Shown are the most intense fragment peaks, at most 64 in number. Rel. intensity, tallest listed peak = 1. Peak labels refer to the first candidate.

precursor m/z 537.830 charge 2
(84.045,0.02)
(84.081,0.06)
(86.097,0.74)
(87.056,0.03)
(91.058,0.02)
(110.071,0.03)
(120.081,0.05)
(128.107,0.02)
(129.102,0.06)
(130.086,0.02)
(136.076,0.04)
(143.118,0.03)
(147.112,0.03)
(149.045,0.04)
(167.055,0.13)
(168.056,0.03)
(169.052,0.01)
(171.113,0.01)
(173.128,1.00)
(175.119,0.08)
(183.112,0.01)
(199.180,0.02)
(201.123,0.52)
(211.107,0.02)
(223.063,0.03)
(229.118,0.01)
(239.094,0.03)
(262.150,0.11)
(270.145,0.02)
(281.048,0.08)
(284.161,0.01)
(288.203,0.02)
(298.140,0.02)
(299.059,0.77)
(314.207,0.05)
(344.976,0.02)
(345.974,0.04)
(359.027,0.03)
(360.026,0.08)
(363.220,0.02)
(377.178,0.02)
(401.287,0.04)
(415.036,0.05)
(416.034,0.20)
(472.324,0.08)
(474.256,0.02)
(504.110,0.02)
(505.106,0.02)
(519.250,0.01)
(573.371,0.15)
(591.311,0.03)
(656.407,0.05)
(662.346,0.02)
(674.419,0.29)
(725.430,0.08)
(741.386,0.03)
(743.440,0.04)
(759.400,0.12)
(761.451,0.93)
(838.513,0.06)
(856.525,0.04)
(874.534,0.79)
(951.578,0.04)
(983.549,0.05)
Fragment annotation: y1 +R at 175.119, y2 +I at 288.203, y3 +L at 401.287, y4 +A at 472.324, y5 +T at 573.371, y6 +T at 674.419, y7 +S at 761.451, y8 +I at 874.534, b2 +SI at 201.123, b3 +I at 314.207, y6-H2O at 656.407, y7-H2O at 743.440, y8-H2O at 856.525, b2-H2O at 183.112, a2 at 173.128, imm(L/I) at 86.097
Candidate: SIISTTALIR
How sure: 99%
Mods: none; Explained intensity: 64%

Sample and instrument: Organism: Flavobacterium johnsoniae. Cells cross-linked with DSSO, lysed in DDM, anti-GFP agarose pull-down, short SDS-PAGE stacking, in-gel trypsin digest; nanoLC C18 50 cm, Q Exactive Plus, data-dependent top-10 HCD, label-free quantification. The sample: strain: CJ1827 (streptomycin-resistant derivative of ATCC 17061); material: cell lysate; medium: Casitone Yeast Extract (CYE); extract: anti-GFP co-immunoprecipitation after DSSO cross-linking. The proteins underwent trypsin digestion. Note that the instrument was Q Exactive Plus. Where isotope peaks gave a fragment's charge, it was converted to its singly charged m/z.